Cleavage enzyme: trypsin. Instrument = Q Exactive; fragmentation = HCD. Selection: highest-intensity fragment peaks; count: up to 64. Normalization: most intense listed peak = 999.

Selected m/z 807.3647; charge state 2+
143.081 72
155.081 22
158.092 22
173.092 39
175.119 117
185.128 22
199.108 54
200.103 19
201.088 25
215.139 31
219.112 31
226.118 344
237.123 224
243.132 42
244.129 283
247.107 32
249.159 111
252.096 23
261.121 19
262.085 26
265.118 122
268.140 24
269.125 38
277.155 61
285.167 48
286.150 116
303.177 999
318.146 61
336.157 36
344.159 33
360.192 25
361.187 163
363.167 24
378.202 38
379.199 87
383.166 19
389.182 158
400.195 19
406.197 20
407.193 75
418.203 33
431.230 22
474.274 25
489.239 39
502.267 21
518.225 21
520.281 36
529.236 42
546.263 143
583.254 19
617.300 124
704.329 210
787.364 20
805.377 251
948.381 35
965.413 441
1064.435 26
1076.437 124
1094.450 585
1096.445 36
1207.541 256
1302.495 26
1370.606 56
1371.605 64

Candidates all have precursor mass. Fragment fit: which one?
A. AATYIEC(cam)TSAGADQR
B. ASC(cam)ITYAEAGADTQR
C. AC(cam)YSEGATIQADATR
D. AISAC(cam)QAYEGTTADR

A, namely AATYIEC(cam)TSAGADQR.

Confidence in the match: 0.99
Annotation: b2 (143.081) | internal-AT-H2O (155.081) | y1-NH3 (158.092) | internal-AT (173.092) | y1 (175.119) | internal-AGA (200.103) | internal-IE-CO (215.139) | b3-H2O (226.118) | internal-TY-CO (237.123) | internal-IE (243.132) | b3 (244.129) | internal-TY-H2O (247.107) | internal-YI-CO (249.159) | internal-C(cam)T (262.085) | internal-TY (265.118) | internal-YI (277.155) | y2-H2O (285.167) | y2-NH3 (286.150) | y2 (303.177) | internal-ATY-H2O (318.146) | internal-ATY (336.157) | y7-NH3 2+ (344.159) | internal-TYI-H2O (360.192) | internal-TYI (378.202) | a4 (379.199) | b4-H2O (389.182) | y3-H2O (400.195) | internal-YIE (406.197) | b4 (407.193) | y3 (418.203) | y4 (489.239) | b5-H2O (502.267) | b5 (520.281) | y5-NH3 (529.236) | y5 (546.263) | y6 (617.300) | y7 (704.329) | y8-H2O (787.364) | y8 (805.377) | y9-NH3 (948.381) | y9 (965.413) | y10-H2O (1076.437) | y10 (1094.450) | y11 (1207.541) | y12 (1370.606) | y12 M+1 (1371.605)